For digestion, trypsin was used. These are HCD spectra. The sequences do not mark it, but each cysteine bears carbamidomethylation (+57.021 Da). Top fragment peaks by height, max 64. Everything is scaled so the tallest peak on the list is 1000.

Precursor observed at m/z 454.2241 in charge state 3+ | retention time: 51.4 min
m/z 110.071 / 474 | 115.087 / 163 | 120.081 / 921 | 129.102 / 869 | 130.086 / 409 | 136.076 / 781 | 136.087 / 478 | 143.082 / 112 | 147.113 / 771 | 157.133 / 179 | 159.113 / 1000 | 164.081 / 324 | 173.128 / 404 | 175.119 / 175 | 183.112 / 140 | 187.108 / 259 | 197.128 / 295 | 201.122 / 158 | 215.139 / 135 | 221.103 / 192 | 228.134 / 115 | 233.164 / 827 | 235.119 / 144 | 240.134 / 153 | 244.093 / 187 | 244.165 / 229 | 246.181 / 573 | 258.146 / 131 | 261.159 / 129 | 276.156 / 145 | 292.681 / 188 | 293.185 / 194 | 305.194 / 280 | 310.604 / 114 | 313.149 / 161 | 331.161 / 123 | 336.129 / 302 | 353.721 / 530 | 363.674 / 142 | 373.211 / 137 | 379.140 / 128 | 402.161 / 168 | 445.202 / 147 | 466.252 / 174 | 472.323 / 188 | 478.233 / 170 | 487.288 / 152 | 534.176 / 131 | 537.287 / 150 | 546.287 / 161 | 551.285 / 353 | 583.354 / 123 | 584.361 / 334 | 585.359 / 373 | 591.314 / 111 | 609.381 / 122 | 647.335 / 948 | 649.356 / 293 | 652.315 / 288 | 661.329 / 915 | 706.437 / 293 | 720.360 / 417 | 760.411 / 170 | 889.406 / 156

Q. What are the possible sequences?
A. LNMIYHESPEK, confident, 99%

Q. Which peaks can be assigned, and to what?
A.
ion	m/z
Imm-H	110.071
y1-H2O	129.102
y1-NH3	130.086
Imm-Y	136.076
y1	147.113
y3²⁺	187.108
b2	228.134
y2-H2O	258.146
y2	276.156
y6²⁺	363.674
y3	373.211
y7²⁺	445.202
y7	889.406